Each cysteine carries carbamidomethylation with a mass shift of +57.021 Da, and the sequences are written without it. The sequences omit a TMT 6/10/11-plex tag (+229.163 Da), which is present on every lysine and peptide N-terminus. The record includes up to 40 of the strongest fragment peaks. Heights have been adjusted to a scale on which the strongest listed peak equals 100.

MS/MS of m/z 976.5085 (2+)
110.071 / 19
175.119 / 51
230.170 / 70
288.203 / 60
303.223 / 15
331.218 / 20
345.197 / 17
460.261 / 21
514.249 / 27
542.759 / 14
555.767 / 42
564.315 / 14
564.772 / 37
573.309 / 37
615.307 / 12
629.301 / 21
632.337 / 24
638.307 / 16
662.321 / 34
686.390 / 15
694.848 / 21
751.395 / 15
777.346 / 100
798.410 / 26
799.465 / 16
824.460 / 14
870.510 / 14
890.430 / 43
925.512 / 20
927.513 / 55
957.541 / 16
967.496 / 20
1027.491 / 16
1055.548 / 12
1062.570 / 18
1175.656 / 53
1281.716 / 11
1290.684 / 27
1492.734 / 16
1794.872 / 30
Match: TESDDLHTFLFEIR (confidence 90%)
Molecular formula: C85[13C]4H135N20[15N]O28
Monoisotopic mass: 1950.9890 Da
Bonds covered: 11 of 13
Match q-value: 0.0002
Protein's organism: Mus musculus
Measured neutral mass: 1951.002 Da
Identified fragments: 110.071: imm H | 175.119: y1 | 230.170: tag ion | 288.203: y2 | 303.223: a1 | 331.218: b1 | 460.261: b2 | 514.249: b7^2 | 555.767: b8-H2O^2 | 564.315: y4 | 564.772: b8^2 | 629.301: b9-H2O^2 | 638.307: b9^2 | 662.321: b4 | 694.848: b10^2 | 777.346: b5 | 824.460: y6 | 890.430: b6 | 925.512: y7 | 967.496: p-H2O^2 | 1027.491: b7 | 1062.570: y8 | 1175.656: y9 | 1290.684: y10 | 1492.734: y12

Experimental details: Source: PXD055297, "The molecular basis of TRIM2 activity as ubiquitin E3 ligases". Species listed for the study: Homo sapiens and Mus musculus. Recorded for this sample: method: TMT isobaric labelling, high pH reversed-phase fractionation, nanoLC-MS/MS DDA; fraction: fraction 10. Proteolytic enzyme: trypsin. Acquired with HCD fragmentation.